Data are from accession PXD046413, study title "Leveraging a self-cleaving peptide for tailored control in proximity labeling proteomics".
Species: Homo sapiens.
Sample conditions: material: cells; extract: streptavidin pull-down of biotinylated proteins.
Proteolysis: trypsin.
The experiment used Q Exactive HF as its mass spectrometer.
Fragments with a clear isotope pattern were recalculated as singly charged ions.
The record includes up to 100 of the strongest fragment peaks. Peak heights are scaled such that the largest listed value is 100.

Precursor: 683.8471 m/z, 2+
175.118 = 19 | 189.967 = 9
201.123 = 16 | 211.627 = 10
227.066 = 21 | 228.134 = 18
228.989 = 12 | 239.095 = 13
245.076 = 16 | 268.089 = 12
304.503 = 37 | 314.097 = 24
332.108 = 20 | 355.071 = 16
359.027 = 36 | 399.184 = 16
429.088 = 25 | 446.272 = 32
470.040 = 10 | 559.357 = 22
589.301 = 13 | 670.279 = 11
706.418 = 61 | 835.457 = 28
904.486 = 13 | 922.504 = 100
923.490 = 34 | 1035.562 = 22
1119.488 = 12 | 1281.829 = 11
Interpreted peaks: 175.118 [y1], 446.272 [y4], 559.357 [y5], 706.418 [y6], 835.457 [y7], 922.504 [y8], 245.076 [b2], 332.108 [b3], 904.486 [y8-H2O], 227.066 [b2-H2O], 314.097 [b3-H2O], 201.123 [int(SI)]
Sequence: EDSISEFLSLAR
Chance of being right: 99%
Modified residues: none
Chemical formula: C59H95N15O22
Theoretical neutral mass: 1365.6776 Da
Explained intensity: 54%
Species: Homo sapiens